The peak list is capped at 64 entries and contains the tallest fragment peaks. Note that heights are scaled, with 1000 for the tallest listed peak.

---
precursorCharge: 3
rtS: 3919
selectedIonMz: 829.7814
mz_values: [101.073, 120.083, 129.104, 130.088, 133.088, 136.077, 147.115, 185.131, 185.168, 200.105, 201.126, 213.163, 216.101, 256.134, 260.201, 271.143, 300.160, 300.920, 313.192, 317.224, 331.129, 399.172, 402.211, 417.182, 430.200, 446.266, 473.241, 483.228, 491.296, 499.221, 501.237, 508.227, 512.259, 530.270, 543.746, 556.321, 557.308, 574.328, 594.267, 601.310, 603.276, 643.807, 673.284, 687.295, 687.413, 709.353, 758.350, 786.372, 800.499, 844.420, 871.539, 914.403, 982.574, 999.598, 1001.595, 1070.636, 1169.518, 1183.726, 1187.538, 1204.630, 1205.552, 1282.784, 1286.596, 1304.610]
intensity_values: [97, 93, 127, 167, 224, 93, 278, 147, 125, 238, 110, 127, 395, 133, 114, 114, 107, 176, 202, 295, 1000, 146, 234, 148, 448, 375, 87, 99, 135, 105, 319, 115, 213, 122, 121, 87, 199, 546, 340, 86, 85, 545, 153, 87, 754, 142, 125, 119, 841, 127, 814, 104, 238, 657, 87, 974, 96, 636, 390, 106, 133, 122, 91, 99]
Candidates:
1. TNDVAGDGTTTATVLAQALIQEGLK, 99%
Molecular formula: C105H179N29O40
Mass error: +14.4 ppm
Cleavages seen: 17 of 24
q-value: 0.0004
Protein match: Chaperonin GroEL (groL, A0A1D2LTB7)
Residues: 80-104
Observed mass: 2486.322 Da
Order not shown by the fragments: T1-N2, G6-D7, G8-T13
Ion assignments:
101.073,immonium Q
129.104,y1-H2O
130.088,y1-NH3
147.115,y1
185.131,internal LA
185.168,internal VL-CO
200.105,internal AQ
201.126,internal TV
213.163,internal VL
216.101,b2
260.201,y2
271.143,internal AQA
300.160,internal EGL
313.192,internal LAQ
317.224,y3
331.129,b3
430.200,b4
446.266,y4
473.241,a5
483.228,b5-H2O
491.296,y9-H2O^2
501.237,b5
556.321,y5-H2O
574.328,y5
673.284,b7
687.413,y6
800.499,y7
871.539,y8
914.403,b10-H2O
982.574,y9-NH3
999.598,y9
1070.636,y10
1183.726,y11
1187.538,b13-H2O
1205.552,b13
1282.784,y12
1286.596,b14-H2O
1304.610,b14

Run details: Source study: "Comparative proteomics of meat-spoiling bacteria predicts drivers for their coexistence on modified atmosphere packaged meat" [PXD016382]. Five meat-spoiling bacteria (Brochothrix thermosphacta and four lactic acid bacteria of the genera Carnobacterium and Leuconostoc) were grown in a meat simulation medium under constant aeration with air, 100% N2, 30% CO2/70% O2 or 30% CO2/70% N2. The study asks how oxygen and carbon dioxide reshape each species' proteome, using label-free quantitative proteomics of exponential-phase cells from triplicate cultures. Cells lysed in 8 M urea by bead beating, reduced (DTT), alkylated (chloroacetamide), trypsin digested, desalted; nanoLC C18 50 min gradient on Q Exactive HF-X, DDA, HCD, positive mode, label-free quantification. The sample: material: bacterial cells; medium: meat simulation medium; time: exponential growth phase. Enzyme used for proteolysis: trypsin. Fragmentation by HCD; spectra measured on Q Exactive HF-X.